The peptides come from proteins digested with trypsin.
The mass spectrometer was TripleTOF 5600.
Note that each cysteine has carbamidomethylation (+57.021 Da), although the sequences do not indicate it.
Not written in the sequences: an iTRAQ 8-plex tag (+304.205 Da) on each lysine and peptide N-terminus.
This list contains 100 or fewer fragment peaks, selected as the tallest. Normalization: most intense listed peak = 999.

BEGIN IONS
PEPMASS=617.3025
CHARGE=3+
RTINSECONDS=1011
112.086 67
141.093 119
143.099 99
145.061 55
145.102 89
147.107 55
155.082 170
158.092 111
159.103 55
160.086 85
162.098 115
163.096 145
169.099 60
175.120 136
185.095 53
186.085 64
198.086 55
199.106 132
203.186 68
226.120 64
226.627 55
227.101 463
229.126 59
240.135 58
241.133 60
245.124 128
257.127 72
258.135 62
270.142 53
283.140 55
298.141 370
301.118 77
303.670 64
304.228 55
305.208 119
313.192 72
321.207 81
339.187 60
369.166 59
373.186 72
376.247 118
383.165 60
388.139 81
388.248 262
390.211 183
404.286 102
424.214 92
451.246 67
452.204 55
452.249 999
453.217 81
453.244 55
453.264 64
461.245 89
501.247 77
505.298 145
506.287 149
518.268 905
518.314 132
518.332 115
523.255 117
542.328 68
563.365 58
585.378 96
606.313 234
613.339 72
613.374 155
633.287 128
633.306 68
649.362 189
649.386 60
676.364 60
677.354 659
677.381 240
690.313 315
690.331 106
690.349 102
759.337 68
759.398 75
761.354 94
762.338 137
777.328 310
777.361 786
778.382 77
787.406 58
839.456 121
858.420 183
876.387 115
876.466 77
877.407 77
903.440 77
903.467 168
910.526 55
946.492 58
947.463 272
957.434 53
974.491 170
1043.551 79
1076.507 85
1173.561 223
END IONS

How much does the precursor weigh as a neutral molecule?
1848.886 Da, i.e. (m/z − 1.00728) × 3.

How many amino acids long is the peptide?
The peptide is 17 residues long.

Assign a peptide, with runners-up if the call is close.
1. M[+15.9949]PGAPEAVSGDGAGASR - 99%

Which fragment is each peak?
175.120 = y1 | 390.211 = y4 | 461.245 = y5 | 518.268 = y6 | 633.287 = y7 | 690.313 = y8 | 777.361 = y9 | 947.463 = y11 | 1076.507 = y12 | 1173.561 = y13 | 452.249 = b1 | 606.313 = b3 | 677.354 = b4 | 903.467 = b6 | 974.491 = b7 | 158.092 = y1-NH3 | 245.124 = y2-NH3 | 373.186 = y4-NH3 | 501.247 = y6-NH3 | 759.337 = y9-H2O | 858.420 = y10-H2O | 542.328 = b3-CH4SO | 839.456 = b6-CH4SO | 649.362 = a4 | 946.492 = a7 | 145.061 = internal SG | 155.082 = internal PG | 169.099 = internal AP | 199.106 = internal PE-CO | 226.120 = internal PGA | 227.101 = internal PE | 257.127 = internal GAGA | 298.141 = internal APE | 523.255 = internal PGAPEA | 112.086 = imm(R-NH3)

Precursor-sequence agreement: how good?
Against the calculated m/z of 617.3054, the error is -4.6 ppm.

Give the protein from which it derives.
Rho-associated protein kinase 2 (ROCK2, A0ABI7XUY4), residues 10 to 26.